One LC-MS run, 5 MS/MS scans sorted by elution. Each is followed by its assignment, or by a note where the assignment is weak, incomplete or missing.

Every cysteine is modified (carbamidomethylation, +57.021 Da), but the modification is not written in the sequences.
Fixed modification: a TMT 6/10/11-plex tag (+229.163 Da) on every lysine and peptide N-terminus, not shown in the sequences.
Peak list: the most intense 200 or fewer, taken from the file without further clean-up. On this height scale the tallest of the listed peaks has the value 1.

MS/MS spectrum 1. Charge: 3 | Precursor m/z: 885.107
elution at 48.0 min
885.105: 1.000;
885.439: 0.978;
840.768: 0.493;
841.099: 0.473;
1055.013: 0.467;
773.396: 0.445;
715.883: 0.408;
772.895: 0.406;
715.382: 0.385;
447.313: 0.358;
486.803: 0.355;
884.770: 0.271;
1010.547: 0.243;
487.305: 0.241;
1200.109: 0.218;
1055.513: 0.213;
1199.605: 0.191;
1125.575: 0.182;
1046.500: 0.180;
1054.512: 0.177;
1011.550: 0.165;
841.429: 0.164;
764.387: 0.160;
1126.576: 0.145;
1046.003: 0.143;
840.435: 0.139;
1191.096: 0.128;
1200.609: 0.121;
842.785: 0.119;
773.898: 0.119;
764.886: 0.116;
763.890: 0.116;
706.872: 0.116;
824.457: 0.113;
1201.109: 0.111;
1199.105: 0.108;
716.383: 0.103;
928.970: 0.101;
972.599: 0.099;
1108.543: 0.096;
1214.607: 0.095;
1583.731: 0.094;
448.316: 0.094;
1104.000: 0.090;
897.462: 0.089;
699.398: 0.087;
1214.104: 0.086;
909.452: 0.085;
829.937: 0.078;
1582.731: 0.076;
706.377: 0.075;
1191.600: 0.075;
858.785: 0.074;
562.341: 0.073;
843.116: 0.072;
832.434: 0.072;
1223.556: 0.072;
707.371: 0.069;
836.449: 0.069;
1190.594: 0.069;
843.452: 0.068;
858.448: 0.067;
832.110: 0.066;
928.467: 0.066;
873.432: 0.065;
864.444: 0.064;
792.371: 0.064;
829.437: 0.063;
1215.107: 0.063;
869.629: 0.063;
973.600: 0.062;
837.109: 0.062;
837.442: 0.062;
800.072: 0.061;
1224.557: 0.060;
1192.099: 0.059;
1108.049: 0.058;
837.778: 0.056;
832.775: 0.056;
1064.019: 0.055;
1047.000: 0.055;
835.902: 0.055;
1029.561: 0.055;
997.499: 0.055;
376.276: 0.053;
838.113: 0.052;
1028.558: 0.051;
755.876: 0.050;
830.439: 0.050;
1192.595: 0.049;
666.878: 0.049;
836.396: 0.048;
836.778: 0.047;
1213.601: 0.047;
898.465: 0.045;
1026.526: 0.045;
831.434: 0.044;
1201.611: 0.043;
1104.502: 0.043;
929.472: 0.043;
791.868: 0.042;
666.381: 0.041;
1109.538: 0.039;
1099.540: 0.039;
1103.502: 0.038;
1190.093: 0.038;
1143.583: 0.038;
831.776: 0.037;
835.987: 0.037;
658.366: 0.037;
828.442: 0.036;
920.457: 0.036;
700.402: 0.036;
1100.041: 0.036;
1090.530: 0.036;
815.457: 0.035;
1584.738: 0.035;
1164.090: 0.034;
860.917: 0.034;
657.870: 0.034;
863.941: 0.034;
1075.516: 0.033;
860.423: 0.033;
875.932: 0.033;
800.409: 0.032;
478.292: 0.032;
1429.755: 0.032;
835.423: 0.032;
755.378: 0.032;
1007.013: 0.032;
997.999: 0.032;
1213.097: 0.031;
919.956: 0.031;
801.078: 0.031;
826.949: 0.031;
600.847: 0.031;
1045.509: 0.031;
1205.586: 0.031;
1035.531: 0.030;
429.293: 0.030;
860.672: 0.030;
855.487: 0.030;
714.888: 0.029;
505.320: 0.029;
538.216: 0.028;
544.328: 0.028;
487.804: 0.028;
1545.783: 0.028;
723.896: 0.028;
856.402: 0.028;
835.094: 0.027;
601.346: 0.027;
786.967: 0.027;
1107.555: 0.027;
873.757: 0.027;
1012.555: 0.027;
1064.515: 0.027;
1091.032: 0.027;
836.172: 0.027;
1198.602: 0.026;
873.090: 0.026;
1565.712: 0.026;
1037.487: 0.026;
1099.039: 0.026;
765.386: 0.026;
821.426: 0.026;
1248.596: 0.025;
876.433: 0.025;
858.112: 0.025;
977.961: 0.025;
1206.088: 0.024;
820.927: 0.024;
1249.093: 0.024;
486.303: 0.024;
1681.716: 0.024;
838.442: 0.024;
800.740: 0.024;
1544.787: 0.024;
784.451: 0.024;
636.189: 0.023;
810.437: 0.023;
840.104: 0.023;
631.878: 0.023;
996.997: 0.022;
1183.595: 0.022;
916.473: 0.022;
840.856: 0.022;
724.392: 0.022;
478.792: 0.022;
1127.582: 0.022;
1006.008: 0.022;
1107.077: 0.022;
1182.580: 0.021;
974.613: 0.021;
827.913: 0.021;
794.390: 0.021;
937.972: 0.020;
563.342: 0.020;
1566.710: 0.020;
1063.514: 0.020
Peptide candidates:
1. RKNDNNNDDIS[Phospho]EHDAK with an M+1 precursor, firm
Theoretical neutral mass: 2651.2909 Da | Cleavages seen: 12 of 15
Fragment assignments: 376.276 [y1], 429.293 [b3++], 447.313 [y2], 448.316 [y2 iso1], 478.292 [b4-NH3++], 478.792 [b4-NH3++ iso1], 486.803 [b4++], 487.305 [b4++ iso1], 487.804 [b4++ iso2], 544.328 [y3-H2O], 562.341 [y3], 563.342 [y3 iso1], 600.847 [b6++], 601.346 [b6++ iso1], 657.870 [b7++], 658.366 [b7++ iso1], 699.398 [y4], 700.402 [y4 iso1], 706.377 [b8-H2O++], 706.872 [b8-NH3++], 707.371 [b8-NH3++ iso1], 715.382 [b8++], 715.883 [b8++ iso1], 716.383 [b8++ iso2], 763.890 [b9-H2O++], 764.387 [b9-NH3++], 764.886 [b9-NH3++ iso1], 765.386 [b9-NH3++ iso2], 772.895 [b9++], 773.396 [b9++ iso1], 773.898 [b9++ iso2], 791.868 [y12-H3PO4++], 792.371 [y12-H3PO4++ iso1], 810.437 [y5-H2O], 820.927 [b10-NH3++], 821.426 [b10-NH3++ iso1], 828.442 [y5], 829.437 [b10++], 829.937 [b10++ iso1], 830.439 [b10++ iso2], 840.856 [y12++], 863.941 [b11-H3PO4++], 864.444 [b11-H3PO4++ iso1], 884.770 [precursor+++], 885.105 [precursor+++ iso1], 885.439 [precursor+++ iso2], 897.462 [y6-H3PO4], 898.465 [y6-H3PO4 iso1], 928.467 [b12-H3PO4++], 928.970 [b12-H3PO4++ iso1], 929.472 [b12-H3PO4++ iso2], 972.599 [b4], 973.600 [b4 iso1], 996.997 [b13-H3PO4++], 997.499 [b13-H3PO4++ iso1], 997.999 [b13-H3PO4++ iso2], 1010.547 [y7-H3PO4], 1011.550 [y7-H3PO4 iso1], 1012.555 [y7-H3PO4 iso2], 1054.512 [b14-H3PO4++], 1055.013 [b14-H3PO4++ iso1], 1055.513 [b14-H3PO4++ iso2], 1103.502 [b14++], 1104.000 [b14++ iso1], 1104.502 [b14++ iso2], 1125.575 [y8-H3PO4], 1126.576 [y8-H3PO4 iso1], 1127.582 [y8-H3PO4 iso2], 1223.556 [y8], 1224.557 [y8 iso1], 1429.755 [b8], 1544.787 [b9], 1545.783 [b9 iso1], 1582.731 [y12-H3PO4], 1583.731 [y12-H3PO4 iso1], 1584.738 [y12-H3PO4 iso2]

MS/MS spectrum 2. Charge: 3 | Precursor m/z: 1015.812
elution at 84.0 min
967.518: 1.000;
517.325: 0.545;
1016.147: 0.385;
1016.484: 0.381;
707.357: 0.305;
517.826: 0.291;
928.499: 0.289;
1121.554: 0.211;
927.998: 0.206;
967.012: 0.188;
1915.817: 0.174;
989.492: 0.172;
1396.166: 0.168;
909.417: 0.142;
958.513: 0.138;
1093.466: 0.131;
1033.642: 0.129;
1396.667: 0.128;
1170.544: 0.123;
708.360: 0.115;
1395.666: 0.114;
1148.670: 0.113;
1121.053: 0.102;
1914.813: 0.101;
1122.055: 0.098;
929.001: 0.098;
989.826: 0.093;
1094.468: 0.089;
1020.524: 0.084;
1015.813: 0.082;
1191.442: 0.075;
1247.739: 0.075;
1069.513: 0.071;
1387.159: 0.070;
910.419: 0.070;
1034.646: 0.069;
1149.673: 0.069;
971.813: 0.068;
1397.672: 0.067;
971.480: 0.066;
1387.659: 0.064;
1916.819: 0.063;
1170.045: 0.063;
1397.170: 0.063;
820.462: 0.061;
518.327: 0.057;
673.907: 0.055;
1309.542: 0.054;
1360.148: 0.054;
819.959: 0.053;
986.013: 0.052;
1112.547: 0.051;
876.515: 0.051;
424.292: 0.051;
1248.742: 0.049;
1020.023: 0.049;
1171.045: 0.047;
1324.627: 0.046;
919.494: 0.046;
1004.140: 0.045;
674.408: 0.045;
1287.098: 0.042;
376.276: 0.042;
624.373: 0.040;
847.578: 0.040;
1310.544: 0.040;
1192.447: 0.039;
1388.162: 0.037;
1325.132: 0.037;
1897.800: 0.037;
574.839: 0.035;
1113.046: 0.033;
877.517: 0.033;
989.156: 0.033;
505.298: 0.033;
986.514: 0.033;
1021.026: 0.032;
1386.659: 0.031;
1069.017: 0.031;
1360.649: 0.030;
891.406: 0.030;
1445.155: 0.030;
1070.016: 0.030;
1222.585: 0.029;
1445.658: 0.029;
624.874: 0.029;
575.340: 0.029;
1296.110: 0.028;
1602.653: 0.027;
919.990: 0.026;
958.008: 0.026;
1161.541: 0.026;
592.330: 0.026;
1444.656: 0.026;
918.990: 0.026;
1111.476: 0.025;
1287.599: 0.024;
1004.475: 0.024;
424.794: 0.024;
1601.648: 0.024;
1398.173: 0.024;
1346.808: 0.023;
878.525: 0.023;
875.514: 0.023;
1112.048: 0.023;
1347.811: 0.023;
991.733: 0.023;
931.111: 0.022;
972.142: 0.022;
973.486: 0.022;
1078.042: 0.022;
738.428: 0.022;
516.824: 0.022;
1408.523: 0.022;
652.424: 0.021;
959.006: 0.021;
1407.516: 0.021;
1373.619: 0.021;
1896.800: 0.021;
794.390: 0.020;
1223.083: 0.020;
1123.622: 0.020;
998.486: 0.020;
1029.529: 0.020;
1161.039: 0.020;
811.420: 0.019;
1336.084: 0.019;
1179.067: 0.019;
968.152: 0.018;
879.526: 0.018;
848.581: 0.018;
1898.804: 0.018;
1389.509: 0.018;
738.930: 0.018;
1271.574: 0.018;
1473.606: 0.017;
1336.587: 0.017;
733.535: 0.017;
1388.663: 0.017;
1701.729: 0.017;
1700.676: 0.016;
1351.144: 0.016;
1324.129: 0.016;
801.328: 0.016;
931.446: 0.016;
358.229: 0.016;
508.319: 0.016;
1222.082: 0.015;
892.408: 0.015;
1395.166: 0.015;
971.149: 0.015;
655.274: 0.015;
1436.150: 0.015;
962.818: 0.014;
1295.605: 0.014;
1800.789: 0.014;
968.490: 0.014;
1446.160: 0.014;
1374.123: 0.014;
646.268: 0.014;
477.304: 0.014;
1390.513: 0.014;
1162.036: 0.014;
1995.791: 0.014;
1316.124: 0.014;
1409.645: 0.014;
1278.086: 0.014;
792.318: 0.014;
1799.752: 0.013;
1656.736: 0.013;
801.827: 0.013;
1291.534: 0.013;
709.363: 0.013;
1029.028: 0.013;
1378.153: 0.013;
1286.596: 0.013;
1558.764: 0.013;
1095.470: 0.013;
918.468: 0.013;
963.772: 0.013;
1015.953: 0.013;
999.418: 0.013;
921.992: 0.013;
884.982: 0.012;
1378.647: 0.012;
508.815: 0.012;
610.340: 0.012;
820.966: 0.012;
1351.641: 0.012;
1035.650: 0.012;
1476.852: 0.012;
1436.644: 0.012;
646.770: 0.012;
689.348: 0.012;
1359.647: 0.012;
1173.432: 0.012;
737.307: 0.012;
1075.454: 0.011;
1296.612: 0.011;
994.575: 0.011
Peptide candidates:
1. AGFSDSDS[Phospho]DSEYEVVDGENKK, good
2. AGFSDSDSDS[Phospho]EYEVVDGENKK, speculative
Theoretical neutral mass: 3044.4108 Da | Cleavages seen: 16 of 20
Fragment assignments (best match): 358.229 [b2], 376.276 [y1], 424.292 [y3++], 424.794 [y3++ iso1], 477.304 [a3], 505.298 [b3], 508.319 [y5-H2O++], 517.325 [y5++], 517.826 [y5++ iso1], 518.327 [y5++ iso2], 574.839 [y6++], 575.340 [y6++ iso1], 592.330 [b4], 624.373 [y7++], 624.874 [y7++ iso1], 673.907 [y8++], 674.408 [y8++ iso1], 689.348 [b5-H2O], 707.357 [b5], 708.360 [b5 iso1], 709.363 [b5 iso2], 733.535 [y2], 738.428 [y9++], 738.930 [y9++ iso1], 794.390 [b6], 819.959 [y10++], 820.462 [y10++ iso1], 820.966 [y10++ iso2], 847.578 [y3], 848.581 [y3 iso1], 891.406 [b7-H2O], 892.408 [b7-H2O iso1], 909.417 [b7], 910.419 [b7 iso1], 918.990 [y12-H2O++], 919.494 [y12-H2O++ iso1], 919.990 [y12-H2O++ iso2], 927.998 [y12++], 928.499 [y12++ iso1], 929.001 [y12++ iso2], 1015.813 [precursor+++], 1020.023 [y14-H3PO4++], 1020.524 [y14-H3PO4++ iso1], 1021.026 [y14-H3PO4++ iso2], 1033.642 [y5], 1034.646 [y5 iso1], 1035.650 [y5 iso2], 1069.017 [y14++], 1069.513 [y14++ iso1], 1070.016 [y14++ iso2], 1093.466 [b9-H3PO4], 1094.468 [b9-H3PO4 iso1], 1095.470 [b9-H3PO4 iso2], 1121.053 [y16-H3PO4++], 1121.554 [y16-H3PO4++ iso1], 1122.055 [y16-H3PO4++ iso2], 1148.670 [y6], 1149.673 [y6 iso1], 1161.039 [y16-H2O++], 1161.541 [y16-H2O++ iso1], 1162.036 [y16-H2O++ iso2], 1170.045 [y16++], 1170.544 [y16++ iso1], 1171.045 [y16++ iso2], 1173.432 [b9-H2O], 1191.442 [b9], 1192.447 [b9 iso1], 1222.082 [y18-H3PO4++], 1222.585 [y18-H3PO4++ iso1], 1223.083 [y18-H3PO4++ iso2], 1247.739 [y7], 1248.742 [y7 iso1], 1286.596 [b20-H3PO4++], 1295.605 [y19-H3PO4++], 1296.110 [y19-H3PO4++ iso1], 1296.612 [y19-H3PO4++ iso2], 1309.542 [b11-H3PO4], 1310.544 [b11-H3PO4 iso1], 1324.129 [y20-H3PO4++], 1324.627 [y20-H3PO4++ iso1], 1325.132 [y20-H3PO4++ iso2], 1336.084 [y19-NH3++], 1336.587 [y19-NH3++ iso1], 1346.808 [y8], 1347.811 [y8 iso1], 1389.509 [b11-H2O], 1390.513 [b11-H2O iso1], 1407.516 [b11], 1408.523 [b11 iso1], 1601.648 [b13-H3PO4], 1602.653 [b13-H3PO4 iso1], 1914.813 [b16-H3PO4], 1915.817 [b16-H3PO4 iso1], 1916.819 [b16-H3PO4 iso2]

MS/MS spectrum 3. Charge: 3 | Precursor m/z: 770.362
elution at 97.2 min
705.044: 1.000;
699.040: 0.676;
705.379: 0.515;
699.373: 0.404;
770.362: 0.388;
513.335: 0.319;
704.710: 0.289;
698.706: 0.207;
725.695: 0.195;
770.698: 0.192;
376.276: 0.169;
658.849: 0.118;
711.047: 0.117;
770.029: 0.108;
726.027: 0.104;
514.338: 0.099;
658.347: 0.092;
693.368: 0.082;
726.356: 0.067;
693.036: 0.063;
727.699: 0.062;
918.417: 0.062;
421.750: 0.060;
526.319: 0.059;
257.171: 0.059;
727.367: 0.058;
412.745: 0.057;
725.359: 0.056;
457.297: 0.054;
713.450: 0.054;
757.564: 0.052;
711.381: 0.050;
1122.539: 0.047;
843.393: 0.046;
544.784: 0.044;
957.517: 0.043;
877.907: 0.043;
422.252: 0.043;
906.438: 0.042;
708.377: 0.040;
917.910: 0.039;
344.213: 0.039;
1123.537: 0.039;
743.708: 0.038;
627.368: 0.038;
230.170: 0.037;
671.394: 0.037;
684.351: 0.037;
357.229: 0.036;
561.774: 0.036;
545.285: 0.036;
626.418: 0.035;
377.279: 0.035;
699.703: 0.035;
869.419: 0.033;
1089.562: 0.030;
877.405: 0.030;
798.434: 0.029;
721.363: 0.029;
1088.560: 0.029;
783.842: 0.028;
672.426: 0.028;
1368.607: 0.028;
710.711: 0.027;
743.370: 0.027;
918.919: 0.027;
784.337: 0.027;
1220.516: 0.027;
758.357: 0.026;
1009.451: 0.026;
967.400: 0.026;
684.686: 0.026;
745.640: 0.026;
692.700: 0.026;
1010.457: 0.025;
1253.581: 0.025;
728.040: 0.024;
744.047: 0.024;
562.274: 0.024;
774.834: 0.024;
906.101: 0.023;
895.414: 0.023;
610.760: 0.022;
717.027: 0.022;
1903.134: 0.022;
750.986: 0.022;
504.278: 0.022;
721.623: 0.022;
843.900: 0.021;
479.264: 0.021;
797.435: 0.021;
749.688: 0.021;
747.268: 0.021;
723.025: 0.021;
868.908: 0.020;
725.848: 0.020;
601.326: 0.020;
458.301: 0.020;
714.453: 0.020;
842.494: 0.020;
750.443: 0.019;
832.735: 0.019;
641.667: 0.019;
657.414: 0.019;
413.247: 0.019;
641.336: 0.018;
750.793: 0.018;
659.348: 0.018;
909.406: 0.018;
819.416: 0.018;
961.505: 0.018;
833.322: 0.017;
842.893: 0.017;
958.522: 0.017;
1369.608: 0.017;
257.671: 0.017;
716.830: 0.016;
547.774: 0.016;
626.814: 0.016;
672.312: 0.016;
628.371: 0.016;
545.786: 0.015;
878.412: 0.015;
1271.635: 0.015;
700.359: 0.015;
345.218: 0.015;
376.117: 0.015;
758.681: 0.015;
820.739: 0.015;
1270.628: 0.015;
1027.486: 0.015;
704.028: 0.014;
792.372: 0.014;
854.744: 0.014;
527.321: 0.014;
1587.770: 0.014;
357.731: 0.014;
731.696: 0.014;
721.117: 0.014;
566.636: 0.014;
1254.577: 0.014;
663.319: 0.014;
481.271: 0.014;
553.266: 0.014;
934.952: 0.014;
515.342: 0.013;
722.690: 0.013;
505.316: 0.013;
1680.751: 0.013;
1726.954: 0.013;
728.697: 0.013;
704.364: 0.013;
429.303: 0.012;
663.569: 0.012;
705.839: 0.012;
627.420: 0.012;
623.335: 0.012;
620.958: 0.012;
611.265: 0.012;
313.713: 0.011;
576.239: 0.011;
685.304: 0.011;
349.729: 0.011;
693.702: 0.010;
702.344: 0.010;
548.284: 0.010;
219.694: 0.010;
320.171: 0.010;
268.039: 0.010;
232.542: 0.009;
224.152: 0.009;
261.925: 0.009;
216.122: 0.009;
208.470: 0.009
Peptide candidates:
1. NLS[Phospho]TS[Phospho]TNIMDESIHK with an M+1 precursor, tentative
2. NLS[Phospho]TST[Phospho]NIMDESIHK with an M+1 precursor, tentative
Fragment assignments (best match): 230.170 [tag ion], 257.171 [y2++], 257.671 [y2++ iso1], 313.713 [y3++], 344.213 [b1], 345.218 [b1 iso1], 357.229 [y4++], 357.731 [y4++ iso1], 376.117 [internal MDE], 376.276 [y1], 377.279 [y1 iso1], 412.745 [y5-H2O++], 413.247 [y5-H2O++ iso1], 421.750 [y5++], 422.252 [y5++ iso1], 429.303 [a2], 457.297 [b2], 458.301 [b2 iso1], 479.264 [y6++], 513.335 [y2], 514.338 [y2 iso1], 515.342 [y2 iso2], 526.319 [b3-H3PO4], 527.321 [b3-H3PO4 iso1], 544.784 [y7++], 545.285 [y7++ iso1], 545.786 [y7++ iso2], 601.326 [y8++], 626.418 [y3], 627.368 [b4-H3PO4], 627.420 [y3 iso1], 628.371 [b4-H3PO4 iso1], 658.347 [y9++], 658.849 [y9++ iso1], 659.348 [y9++ iso2], 700.359 [y10-NH3++], 713.450 [y4], 714.453 [y4 iso1], 770.029 [precursor+++], 770.362 [precursor+++ iso1], 770.698 [precursor+++ iso2], 792.372 [y11++], 842.494 [y5], 842.893 [y12++], 843.393 [y12++ iso1], 843.900 [y12++ iso2], 877.405 [y13-H3PO4++], 877.907 [y13-H3PO4++ iso1], 878.412 [y13-H3PO4++ iso2], 895.414 [b6-H3PO4], 917.910 [b14-H3PO4++], 918.417 [b14-H3PO4++ iso1], 918.919 [b14-H3PO4++ iso2], 957.517 [y6], 958.522 [y6 iso1], 1009.451 [b7-H3PO4], 1010.457 [b7-H3PO4 iso1], 1088.560 [y7], 1089.562 [y7 iso1], 1122.539 [b8-H3PO4], 1123.537 [b8-H3PO4 iso1], 1220.516 [b8], 1253.581 [b9-H3PO4], 1254.577 [b9-H3PO4 iso1], 1368.607 [b10-H3PO4], 1369.608 [b10-H3PO4 iso1]

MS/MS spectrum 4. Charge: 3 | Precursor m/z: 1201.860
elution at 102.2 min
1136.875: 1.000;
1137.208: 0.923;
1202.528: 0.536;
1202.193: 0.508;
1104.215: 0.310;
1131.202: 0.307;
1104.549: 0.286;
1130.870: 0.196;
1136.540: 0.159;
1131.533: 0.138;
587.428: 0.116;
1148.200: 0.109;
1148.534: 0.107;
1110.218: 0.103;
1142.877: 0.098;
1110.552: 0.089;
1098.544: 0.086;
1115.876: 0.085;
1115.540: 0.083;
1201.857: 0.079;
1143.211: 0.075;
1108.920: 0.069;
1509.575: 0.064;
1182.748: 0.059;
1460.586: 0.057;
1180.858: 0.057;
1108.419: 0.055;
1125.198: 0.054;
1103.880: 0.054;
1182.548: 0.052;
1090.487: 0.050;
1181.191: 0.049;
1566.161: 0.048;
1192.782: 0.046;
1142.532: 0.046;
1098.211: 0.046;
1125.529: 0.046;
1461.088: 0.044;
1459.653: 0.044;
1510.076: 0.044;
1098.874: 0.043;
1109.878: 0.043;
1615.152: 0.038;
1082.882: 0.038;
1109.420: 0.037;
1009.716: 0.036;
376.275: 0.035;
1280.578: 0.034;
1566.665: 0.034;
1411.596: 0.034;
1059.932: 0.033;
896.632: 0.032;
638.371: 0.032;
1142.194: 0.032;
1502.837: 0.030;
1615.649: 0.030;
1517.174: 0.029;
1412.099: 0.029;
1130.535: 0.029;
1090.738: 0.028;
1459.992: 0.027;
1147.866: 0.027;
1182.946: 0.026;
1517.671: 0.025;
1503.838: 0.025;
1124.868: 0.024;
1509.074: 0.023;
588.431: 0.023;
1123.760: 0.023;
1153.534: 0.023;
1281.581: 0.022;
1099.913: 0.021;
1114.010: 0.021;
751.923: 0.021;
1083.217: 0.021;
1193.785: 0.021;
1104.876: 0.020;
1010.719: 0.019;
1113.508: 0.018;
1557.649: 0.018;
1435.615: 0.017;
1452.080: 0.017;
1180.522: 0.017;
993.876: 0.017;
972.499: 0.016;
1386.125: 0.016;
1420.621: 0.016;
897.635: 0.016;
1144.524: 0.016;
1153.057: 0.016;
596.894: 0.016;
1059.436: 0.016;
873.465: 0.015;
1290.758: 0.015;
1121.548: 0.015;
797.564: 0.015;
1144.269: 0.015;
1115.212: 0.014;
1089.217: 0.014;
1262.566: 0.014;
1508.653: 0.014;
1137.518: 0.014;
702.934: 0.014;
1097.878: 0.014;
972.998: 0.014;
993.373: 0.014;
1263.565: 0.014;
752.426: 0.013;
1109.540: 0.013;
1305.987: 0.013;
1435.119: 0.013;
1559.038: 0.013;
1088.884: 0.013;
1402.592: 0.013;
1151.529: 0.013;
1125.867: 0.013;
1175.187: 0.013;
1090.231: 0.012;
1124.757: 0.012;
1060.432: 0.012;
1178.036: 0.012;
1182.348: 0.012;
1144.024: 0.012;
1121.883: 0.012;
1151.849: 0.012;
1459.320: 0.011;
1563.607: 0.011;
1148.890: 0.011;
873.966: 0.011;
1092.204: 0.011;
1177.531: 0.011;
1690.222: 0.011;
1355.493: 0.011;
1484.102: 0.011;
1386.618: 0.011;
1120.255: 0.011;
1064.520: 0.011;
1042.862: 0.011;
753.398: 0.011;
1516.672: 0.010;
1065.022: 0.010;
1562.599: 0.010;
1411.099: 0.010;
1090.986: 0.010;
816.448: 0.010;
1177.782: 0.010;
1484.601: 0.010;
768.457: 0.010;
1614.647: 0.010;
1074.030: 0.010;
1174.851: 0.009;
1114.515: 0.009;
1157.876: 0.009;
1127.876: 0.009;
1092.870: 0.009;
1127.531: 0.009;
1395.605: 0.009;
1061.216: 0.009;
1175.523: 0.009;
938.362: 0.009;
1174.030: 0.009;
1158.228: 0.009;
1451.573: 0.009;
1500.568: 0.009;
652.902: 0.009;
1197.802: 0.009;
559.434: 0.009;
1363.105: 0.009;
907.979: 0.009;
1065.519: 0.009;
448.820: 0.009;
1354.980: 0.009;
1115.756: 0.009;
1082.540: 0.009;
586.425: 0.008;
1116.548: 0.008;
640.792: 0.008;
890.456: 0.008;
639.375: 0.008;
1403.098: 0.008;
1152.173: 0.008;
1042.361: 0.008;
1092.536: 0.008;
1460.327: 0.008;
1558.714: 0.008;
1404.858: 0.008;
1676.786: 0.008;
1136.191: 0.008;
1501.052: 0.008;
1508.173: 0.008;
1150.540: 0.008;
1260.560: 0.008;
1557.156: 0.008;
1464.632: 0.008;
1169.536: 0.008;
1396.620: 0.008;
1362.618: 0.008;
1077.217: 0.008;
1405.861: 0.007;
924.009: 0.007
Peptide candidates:
1. KPLVINS[Phospho]PDENS[Phospho]ES[Phospho]DEM[Oxidation]NHDFDK, firm
Theoretical neutral mass: 3602.5535 Da | Cleavages seen: 17 of 22
Fragment assignments: 376.275 [y1], 448.820 [b4++], 559.434 [a1], 587.428 [b1], 588.431 [b1 iso1], 596.894 [b7-H3PO4++], 638.371 [y3], 639.375 [y3 iso1], 640.792 [y8++], 702.934 [b9-H3PO4++], 751.923 [b9++], 752.426 [b9++ iso1], 753.398 [y4], 797.564 [b3], 816.448 [b10++], 873.465 [b11++], 873.966 [b11++ iso1], 890.456 [y5], 896.632 [b4], 897.635 [b4 iso1], 907.979 [b12-H3PO4++], 972.499 [b13-H3PO4++], 972.998 [b13-H3PO4++ iso1], 1009.716 [b5], 1010.719 [b5 iso1], 1042.361 [y14-H2O++], 1042.862 [y14-H2O++ iso1], 1108.419 [y16-H3PO4++], 1108.920 [y16-H3PO4++ iso1], 1109.420 [y16-H3PO4++ iso2], 1113.508 [b15-H3PO4++], 1114.010 [b15-H3PO4++ iso1], 1114.515 [b15-H3PO4++ iso2], 1123.760 [b6], 1124.757 [b6 iso1], 1148.890 [y16-NH3++], 1151.529 [y7], 1180.522 [precursor-CH4SO+++], 1180.858 [precursor-CH4SO+++ iso1], 1181.191 [precursor-CH4SO+++ iso2], 1192.782 [b7-H3PO4], 1193.785 [b7-H3PO4 iso1], 1201.857 [precursor+++], 1262.566 [y8-H2O], 1263.565 [y8-H2O iso1], 1280.578 [y8], 1281.581 [y8 iso1], 1290.758 [b7], 1395.605 [y9], 1396.620 [y9 iso1], 1404.858 [b9-H3PO4], 1405.861 [b9-H3PO4 iso1], 1464.632 [y10-H3PO4], 1500.568 [y22-NH3++], 1502.837 [b9], 1503.838 [b9 iso1], 1509.074 [y22++], 1509.575 [y22++ iso1], 1510.076 [y22++ iso2], 1562.599 [y10], 1563.607 [y10 iso1], 1614.647 [b22++]

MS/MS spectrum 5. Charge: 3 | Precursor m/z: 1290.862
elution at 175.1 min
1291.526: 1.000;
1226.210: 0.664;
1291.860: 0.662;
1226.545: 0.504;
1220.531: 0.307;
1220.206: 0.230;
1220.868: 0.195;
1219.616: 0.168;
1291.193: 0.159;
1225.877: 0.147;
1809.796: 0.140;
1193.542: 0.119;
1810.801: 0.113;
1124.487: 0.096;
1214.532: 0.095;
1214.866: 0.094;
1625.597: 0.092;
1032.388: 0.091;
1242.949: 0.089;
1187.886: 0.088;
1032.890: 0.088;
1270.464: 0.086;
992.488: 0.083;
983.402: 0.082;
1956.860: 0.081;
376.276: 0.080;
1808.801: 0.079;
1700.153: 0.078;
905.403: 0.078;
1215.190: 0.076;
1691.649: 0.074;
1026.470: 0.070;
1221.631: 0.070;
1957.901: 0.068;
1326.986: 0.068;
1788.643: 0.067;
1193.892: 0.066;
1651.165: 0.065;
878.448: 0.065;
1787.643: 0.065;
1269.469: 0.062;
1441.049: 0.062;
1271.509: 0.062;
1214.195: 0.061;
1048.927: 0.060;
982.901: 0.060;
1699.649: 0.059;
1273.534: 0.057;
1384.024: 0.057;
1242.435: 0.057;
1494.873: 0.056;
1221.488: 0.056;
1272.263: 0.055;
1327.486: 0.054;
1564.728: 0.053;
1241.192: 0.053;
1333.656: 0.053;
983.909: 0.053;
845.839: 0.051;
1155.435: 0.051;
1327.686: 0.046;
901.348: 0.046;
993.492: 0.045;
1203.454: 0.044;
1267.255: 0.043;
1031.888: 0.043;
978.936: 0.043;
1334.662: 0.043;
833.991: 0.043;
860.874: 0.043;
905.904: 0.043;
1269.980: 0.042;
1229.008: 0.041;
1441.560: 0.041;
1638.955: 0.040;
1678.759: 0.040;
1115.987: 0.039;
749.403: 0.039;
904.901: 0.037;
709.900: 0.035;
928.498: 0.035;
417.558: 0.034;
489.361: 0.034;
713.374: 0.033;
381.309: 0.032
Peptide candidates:
1. YNIEENNINDDNMFQYS[Phospho]DAFDS[Phospho]EGS[Phospho]IK, fair
2. YNIEENNINDDNMFQY[Phospho]SDAFDS[Phospho]EGS[Phospho]IK, speculative
Fragment assignments (best match): 376.276 [y1], 489.361 [y2], 713.374 [y4], 749.403 [b4], 878.448 [b5], 982.901 [y14-H3PO4++], 983.402 [y14-H3PO4++ iso1], 983.909 [y14-H3PO4++ iso2], 992.488 [b6], 993.492 [b6 iso1], 1026.470 [y7-H3PO4], 1031.888 [y14++], 1032.388 [y14++ iso1], 1032.890 [y14++ iso2], 1219.616 [b8], 1269.469 [y18++], 1269.980 [y18++ iso1], 1271.509 [y8], 1333.656 [b9], 1334.662 [b9 iso1], 1787.643 [y12], 1788.643 [y12 iso1], 1808.801 [b13], 1809.796 [b13 iso1], 1810.801 [b13 iso2]

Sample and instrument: The sample analysed here came from Plasmodium falciparum 3D7. The study examines the role of the calcium-dependent phosphatase PP7 in asexual blood-stage Plasmodium falciparum using a rapamycin-inducible DiCre gene disruption line. Schizonts from vehicle (DMSO) and rapamycin-treated PP7-HA:loxP parasites (five replicates each) were pooled into one TMT10plex set for phosphoproteomics, so each run mixes both conditions. Conditions of this sample: strain: 3D7 DiCre PP7-HA:loxP; material: schizonts (saponin-lysed parasite pellet); medium: RPMI 1640 with Albumax II in human erythrocytes; extract: SMOAC phosphopeptide enrichment, basic reversed-phase fractionation; tmt channels: vehicle (DMSO) vs rapamycin-induced PP7 disruption, 5 each; fraction: fraction 4. enzyme=trypsin. The fragmentation method was CID, and the measurements were made on Orbitrap Eclipse.